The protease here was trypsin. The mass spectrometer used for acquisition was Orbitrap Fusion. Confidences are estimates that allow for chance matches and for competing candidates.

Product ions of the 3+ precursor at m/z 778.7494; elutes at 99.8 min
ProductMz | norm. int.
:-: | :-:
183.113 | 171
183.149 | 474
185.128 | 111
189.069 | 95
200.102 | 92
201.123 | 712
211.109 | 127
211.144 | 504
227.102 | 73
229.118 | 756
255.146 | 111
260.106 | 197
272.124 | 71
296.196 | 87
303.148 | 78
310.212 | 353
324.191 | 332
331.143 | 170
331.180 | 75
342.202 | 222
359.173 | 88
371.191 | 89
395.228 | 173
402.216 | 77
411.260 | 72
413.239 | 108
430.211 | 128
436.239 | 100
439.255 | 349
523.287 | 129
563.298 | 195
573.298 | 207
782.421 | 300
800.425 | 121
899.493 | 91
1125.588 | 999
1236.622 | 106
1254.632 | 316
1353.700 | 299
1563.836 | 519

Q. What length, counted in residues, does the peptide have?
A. Number of residues: 22.

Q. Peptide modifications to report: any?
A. Modifications to report: none.

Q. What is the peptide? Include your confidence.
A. EVIAAGMVPIVEPEVNIHSTTK
Conf.: 99%

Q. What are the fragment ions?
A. 183.15: PI-CO internal; 185.13: IA internal; 189.07: GM internal; 200.10: AAG internal; 201.12: a2; 211.11: b2-H2O; 211.14: PI internal; 227.10: EP internal; 229.12: b2; 260.11: AGM internal; 310.21: VPI internal; 324.19: b3-H2O; 331.14: AAGM internal; 342.20: b3; 359.17: AGMV internal; 395.23: b4-H2O; 413.24: b4; 436.24: y4; 439.26: PIVE internal; 523.29: b6-H2O; 563.30: y10(2+); 573.30: y5; 782.42: y14(2+); 800.43: y7; 899.49: y8; 1125.59: y10; 1236.62: y11-H2O; 1254.63: y11; 1353.70: y12; 1563.84: y14